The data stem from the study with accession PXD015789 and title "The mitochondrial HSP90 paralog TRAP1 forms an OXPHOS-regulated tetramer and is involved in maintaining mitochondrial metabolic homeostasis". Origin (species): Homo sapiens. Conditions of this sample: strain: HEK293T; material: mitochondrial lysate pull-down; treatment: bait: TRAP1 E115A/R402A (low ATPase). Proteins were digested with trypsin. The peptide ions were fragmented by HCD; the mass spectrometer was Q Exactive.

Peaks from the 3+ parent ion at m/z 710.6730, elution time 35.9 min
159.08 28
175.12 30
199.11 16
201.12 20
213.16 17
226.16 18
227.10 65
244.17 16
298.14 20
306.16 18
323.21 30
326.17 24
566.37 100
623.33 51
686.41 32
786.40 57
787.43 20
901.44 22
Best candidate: DAEKYAKFFEDYGLFMR, probability 90%
Modifications: none
Measured neutral mass: 2128.997 Da
Fragment assignments: 159.08 -> a2, 175.12 -> y1, 306.16 -> y2, 623.33 -> y5, 786.40 -> y6, 901.44 -> y7